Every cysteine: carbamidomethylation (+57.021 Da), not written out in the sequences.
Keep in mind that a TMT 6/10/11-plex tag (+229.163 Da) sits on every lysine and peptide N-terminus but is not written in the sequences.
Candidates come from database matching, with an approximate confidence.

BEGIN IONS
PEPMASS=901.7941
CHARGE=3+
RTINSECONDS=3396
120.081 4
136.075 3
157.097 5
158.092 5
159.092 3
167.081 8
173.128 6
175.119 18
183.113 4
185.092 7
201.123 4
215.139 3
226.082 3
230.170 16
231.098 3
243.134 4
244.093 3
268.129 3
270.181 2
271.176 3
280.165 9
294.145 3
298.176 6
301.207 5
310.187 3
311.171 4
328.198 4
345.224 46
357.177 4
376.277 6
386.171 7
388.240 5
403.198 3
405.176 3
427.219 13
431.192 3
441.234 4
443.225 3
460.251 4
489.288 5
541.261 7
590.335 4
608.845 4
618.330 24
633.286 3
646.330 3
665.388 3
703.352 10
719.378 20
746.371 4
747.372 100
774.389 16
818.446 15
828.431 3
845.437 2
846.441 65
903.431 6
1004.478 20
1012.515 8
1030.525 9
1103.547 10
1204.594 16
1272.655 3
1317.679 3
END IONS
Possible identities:
1. ASTEEVPSLENLTVTEAGWDGLR	99%
Calculated monoisotopic mass: 2702.3602 Da
Explained intensity: 89%
Bonds covered: 19 of 22
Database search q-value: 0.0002
Order taken from the database: P7-S8, L9-E10, G21-L22
Fragment assignments:
  175.12 y1+
  345.22 y3+
  460.25 y4+
  646.33 y5+
  703.35 y6+
  774.39 y7+
  903.43 y8+
  1004.48 y9+
  1103.55 y10+
  1204.59 y11+
  1317.68 y12+
  301.21 b1+
  388.24 b2+
  489.29 b3+
  618.33 b4+
  747.37 b5+
  846.44 b6+
  1030.53 b8+
  1272.66 b10+
  158.09 y1-NH3+
  271.18 y2-NH3+
  328.20 y3-NH3+
  443.23 y4-NH3+
  828.43 b6-H2O+
  1012.52 b8-H2O+
  590.34 a4+
  719.38 a5+
  818.45 a6+
  157.10 internal PS-CO
  167.08 internal PS-H2O
  173.13 internal SL-CO
  183.11 internal SL-H2O
  185.09 internal PS
  201.12 internal SL
  215.14 internal LT
  226.08 internal EN-H2O
  231.10 internal TE
  243.13 internal LE
  244.09 internal EN
  280.17 internal PSL-H2O
  298.18 internal PSL
  357.18 internal LEN
  427.22 internal PSLE
  541.26 internal PSLEN
  159.09 immonium W
  230.17 tag ion

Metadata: Organism(s): Rattus norvegicus. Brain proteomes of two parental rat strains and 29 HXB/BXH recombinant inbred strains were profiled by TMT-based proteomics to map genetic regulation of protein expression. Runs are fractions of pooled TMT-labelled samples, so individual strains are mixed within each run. Recorded for this sample: material: whole brain. Peptides were produced with trypsin as the protease. The peptide ions were fragmented by HCD; the mass spectrometer was Orbitrap Fusion.